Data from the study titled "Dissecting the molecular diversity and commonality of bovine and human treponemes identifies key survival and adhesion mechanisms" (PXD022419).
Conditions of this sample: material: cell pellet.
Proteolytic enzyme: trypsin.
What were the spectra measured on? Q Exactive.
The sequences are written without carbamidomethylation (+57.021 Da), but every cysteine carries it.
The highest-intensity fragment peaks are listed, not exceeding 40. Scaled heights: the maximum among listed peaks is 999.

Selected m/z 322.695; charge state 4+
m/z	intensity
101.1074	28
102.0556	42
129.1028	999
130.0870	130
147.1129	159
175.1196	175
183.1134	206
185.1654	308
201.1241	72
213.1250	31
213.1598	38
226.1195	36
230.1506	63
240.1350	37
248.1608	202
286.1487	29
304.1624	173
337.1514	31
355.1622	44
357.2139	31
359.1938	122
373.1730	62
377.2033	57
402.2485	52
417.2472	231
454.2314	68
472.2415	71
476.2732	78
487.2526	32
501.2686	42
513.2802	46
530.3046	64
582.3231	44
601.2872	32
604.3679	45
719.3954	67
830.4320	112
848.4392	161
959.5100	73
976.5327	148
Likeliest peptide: VLVKEDKVETK
Confidence: 99%
Alternatives: -
Modified residues: none | Elemental formula: C57H102N14O19 | Monoisotopic mass: 1286.7446 Da | Order taken from the database: V1-L2
What each peak is:
m/z 147.11: y1
m/z 248.16: y2
m/z 377.20: y3
m/z 476.27: y4
m/z 604.37: y5
m/z 719.40: y6
m/z 848.44: y7
m/z 976.53: y8
m/z 213.16: b2
m/z 129.10: y1-H2O
m/z 130.09: y1-NH3
m/z 230.15: y2-H2O
m/z 359.19: y3-H2O
m/z 830.43: y7-H2O
m/z 959.51: y8-NH3
m/z 185.17: a2
m/z 355.16: int. KED-H2O
m/z 357.21: int. VKE
m/z 373.17: int. KED
m/z 472.24: int. VKED
m/z 501.27: int. KEDK
m/z 101.11: imm(K)
m/z 102.06: imm(E)